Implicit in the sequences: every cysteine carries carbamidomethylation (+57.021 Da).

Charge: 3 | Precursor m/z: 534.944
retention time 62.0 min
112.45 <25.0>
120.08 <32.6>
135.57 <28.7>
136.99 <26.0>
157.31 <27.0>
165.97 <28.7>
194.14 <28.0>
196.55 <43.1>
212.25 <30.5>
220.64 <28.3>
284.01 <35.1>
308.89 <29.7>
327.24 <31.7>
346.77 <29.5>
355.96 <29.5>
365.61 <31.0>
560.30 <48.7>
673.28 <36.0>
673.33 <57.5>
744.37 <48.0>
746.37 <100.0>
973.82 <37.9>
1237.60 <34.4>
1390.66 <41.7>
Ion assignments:
y5 560.30
y7 746.37
b6 673.33
b7 744.37
Plausible peptides:
1) KMDAINALGEGDLQK, 90%
Modified residues: none
Formula: C67H115N19O24S
Theoretical neutral mass: 1601.8083 Da
Bonds covered: 4 of 14
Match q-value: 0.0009
Source protein: ST13 Hsp70 interacting protein (st13, A0A671VZD4)
Organism: Sparus aurata
Neutral mass: 1601.810 Da
Residues whose order the peaks leave open: K1-N6, G9-E10, G11-K15

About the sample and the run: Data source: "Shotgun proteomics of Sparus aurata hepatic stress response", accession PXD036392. Species of origin: Sparus aurata. Experimental condition: material: liver; trial: net handling; time: 45 days. Proteolytic enzyme: trypsin. The spectra were recorded on Q Exactive.